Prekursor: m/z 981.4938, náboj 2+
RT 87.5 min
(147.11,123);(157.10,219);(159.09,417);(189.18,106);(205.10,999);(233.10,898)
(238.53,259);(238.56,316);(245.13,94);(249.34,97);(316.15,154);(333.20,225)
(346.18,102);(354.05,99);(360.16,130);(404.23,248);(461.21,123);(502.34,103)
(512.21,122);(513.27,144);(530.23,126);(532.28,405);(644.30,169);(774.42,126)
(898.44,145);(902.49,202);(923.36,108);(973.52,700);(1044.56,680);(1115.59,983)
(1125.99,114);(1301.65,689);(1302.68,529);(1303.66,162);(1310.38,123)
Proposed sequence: TMLDSLWAAAQELQAWK
ID confidence: 99%
Elemental formula: C89H136N22O26S | Error: +0.7 ppm | Intensity explained: 70% | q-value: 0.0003 | From protein: Triokinase/FMN cyclase (Tkfc, Q4KLZ6) | Protein positions: 494-510 | Observed mass: 1960.973 Da
Ions assigned:
(147.11,123) = y1;(157.10,219) = unassigned;(159.09,417) = imm. W;(189.18,106) = unassigned;(205.10,999) = a2;(233.10,898) = b2
(238.53,259) = unassigned;(238.56,316) = unassigned;(245.13,94) = unassigned;(249.34,97) = unassigned;(316.15,154) = internal LDS;(333.20,225) = y2
(346.18,102) = b3;(354.05,99) = unassigned;(360.16,130) = unassigned;(404.23,248) = y3;(461.21,123) = b4;(502.34,103) = unassigned
(512.21,122) = unassigned;(513.27,144) = unassigned;(530.23,126) = b5-H2O;(532.28,405) = y4;(644.30,169) = unassigned;(774.42,126) = y6
(898.44,145) = unassigned;(902.49,202) = y7;(923.36,108) = unassigned;(973.52,700) = y8;(1044.56,680) = y9;(1115.59,983) = y10
(1125.99,114) = unassigned;(1301.65,689) = y11;(1302.68,529) = unassigned;(1303.66,162) = unassigned;(1310.38,123) = unassigned

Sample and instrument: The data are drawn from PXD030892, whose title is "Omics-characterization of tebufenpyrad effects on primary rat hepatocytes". Sampled organism(s): Rattus norvegicus. Sample details: treatment: vehicle (DMSO); dose: 0 µM (1% DMSO); time: 24 h. Enzyme used for proteolysis: trypsin. The instrument was Q Exactive.